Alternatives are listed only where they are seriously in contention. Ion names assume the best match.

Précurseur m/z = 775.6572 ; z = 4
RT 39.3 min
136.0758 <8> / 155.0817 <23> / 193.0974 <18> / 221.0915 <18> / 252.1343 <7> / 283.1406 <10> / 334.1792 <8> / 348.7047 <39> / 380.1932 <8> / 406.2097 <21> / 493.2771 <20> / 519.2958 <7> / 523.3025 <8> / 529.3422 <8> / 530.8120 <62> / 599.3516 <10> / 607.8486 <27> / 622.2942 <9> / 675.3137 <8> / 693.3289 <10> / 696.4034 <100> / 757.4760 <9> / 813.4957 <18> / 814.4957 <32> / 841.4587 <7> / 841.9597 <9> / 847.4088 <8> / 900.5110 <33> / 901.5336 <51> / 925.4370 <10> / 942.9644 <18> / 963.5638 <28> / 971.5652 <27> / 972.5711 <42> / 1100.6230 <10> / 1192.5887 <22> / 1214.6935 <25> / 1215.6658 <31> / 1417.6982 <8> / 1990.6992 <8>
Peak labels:
252.13  internal PGP
283.14  internal GQP
348.70  y8^2+
380.19  internal PGAPG
406.21  internal PGPPG
493.28  internal PGLPGA
519.30  internal PGPPGL
530.81  y12^2+
599.35  y7
607.85  y14^2+
696.40  y8
841.46  y20^2+
841.96  y20^2+ isotope
963.56  y11
1214.69  y14
Ranked matches:
- GLKGDNGVGQPGLPGAPGQGGAPGPPGLPGPAGLGK 0.60
- none of these 0.40
Likely co-fragmented peptide: GYLDQASGGAVLQLR (2+), giving b2 221.09, b3 334.18, y4 529.34, y8 813.50, y10 971.57

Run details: The sample is from Homo sapiens. Digest: trypsin. Dissociation method: HCD.